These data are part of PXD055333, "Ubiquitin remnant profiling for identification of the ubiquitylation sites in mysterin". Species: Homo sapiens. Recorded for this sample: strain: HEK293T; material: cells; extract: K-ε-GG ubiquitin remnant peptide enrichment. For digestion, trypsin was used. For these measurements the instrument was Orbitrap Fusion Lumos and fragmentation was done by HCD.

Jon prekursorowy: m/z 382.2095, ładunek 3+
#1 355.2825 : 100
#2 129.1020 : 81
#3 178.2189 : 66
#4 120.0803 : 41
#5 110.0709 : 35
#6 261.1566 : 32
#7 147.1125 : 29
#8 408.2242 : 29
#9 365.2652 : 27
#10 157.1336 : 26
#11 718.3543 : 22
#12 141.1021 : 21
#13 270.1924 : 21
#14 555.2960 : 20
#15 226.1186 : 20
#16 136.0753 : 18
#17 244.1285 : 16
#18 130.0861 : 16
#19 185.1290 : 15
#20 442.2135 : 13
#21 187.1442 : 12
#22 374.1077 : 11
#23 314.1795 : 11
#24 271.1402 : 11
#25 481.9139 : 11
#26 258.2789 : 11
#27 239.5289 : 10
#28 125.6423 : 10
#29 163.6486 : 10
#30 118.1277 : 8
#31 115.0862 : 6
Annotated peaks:
147.1125 y1 +K
261.1566 y2 +N
408.2242 y3 +F
555.2960 y4 +F
718.3543 y5 +Y
185.1290 b2 +LA
129.1020 y1-H2O
130.0861 y1-NH3
244.1285 y2-NH3
157.1336 a2
120.0803 immonium F
136.0753 immonium Y
Call: LAK[+114.0429]YFFNK
Confidence: secure
PTMs: a diglycine remnant of ubiquitin on K3
Calculated mass: 1143.6077 Da
Precursor mass error: -0.9 ppm
Share of listed intensity explained: 46%
Bonds covered: 6 of 7
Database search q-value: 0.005
Source protein: Periodic tryptophan protein 2 homolog (PWP2, Q15269)
Protein positions: 277-284
Organism: Homo sapiens
Neutral mass: 1143.607 Da